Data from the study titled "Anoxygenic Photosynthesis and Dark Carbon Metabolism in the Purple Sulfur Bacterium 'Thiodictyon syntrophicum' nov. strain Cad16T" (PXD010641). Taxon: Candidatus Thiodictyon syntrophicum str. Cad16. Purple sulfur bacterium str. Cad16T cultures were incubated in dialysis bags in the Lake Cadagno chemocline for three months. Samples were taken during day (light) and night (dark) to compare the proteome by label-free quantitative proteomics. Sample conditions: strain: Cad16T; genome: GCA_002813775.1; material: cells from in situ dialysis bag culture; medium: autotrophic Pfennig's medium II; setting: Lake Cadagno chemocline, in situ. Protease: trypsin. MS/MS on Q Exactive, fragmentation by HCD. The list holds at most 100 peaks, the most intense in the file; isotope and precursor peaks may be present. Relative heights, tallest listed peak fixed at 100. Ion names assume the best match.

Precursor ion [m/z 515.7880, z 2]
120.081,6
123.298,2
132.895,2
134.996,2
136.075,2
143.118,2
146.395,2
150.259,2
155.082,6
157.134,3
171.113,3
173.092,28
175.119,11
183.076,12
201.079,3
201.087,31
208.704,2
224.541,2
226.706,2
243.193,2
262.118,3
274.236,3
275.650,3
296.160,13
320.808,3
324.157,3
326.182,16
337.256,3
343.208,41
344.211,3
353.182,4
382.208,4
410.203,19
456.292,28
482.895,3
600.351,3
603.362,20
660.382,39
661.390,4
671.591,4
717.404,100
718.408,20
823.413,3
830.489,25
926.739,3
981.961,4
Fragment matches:
- 717.40: y7
- 343.21: y3
- 660.38: y6
- 201.09: b2
- 173.09: a2
- 456.29: y4
- 830.49: y8
- 603.36: y5
- 718.41: y7 iso1
- 410.20: b5-H2O
- 326.18: y3-NH3
- 296.16: b3-H2O
- 183.08: b2-H2O
- 175.12: y1
- 120.08: immonium F
- 661.39: y6 iso1
- 353.18: b4-H2O
- 262.12: int GGF
- 171.11: int LG
- 344.21: y3 iso1
- 143.12: int LG-CO
Peptide call: EALGGFLPAR
ID confidence: near certain
Modified residues: none
Error: +0.7 ppm
Cleavages seen: 7 of 9
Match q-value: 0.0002
Organism: Candidatus Thiodictyon
Neutral mass: 1029.561 Da